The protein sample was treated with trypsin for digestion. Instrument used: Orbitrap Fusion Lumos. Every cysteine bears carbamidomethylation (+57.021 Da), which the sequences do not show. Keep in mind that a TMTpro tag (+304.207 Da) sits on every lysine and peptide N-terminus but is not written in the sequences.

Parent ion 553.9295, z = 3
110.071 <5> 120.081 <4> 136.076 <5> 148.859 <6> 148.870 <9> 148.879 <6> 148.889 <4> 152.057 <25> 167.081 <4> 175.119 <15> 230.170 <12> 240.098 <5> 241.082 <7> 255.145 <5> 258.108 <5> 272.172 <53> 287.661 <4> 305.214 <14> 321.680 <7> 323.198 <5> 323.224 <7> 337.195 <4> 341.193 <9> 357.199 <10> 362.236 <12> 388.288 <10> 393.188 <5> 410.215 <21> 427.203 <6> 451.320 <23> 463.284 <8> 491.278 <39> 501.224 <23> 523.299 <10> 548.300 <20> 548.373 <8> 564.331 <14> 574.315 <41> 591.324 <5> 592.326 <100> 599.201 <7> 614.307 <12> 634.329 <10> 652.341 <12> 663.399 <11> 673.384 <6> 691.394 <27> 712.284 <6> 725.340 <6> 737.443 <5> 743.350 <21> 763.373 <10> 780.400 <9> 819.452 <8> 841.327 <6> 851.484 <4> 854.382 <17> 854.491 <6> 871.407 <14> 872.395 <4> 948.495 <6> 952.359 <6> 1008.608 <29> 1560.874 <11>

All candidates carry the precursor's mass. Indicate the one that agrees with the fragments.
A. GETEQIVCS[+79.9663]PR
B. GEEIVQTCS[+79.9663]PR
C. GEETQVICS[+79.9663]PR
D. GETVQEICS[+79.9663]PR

D - GETVQEICS[+79.9663]PR. How many b and y ions match? 6 for A, 5 for B, 7 for C and 11 for D.

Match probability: 99%
Peaks accounted for: y1+ +R = 175.119, y2+ +P = 272.172, y4+ +CS[+79.9663] = 599.201, y5+ +I = 712.284, y6+ +E = 841.327, b1+ +G = 362.236, b2+ +E = 491.278, b3+ +T = 592.326, b4+ +V = 691.394, b5+ +Q = 819.452, b6+ +E = 948.495, y2-NH3+ = 255.145, y3-H3PO4+ = 341.193, y4-H3PO4+ = 501.224, y5-H3PO4+ = 614.307, y6-H3PO4+ = 743.350, y7-H3PO4+ = 871.407, y7-NH3+ = 952.359, b3-H2O+ = 574.315, b4-H2O+ = 673.384, a2+ = 463.284, a3+ = 564.331, a4+ = 663.399, internal-QE-H2O = 240.098, internal-QE = 258.108, whole tag = 305.214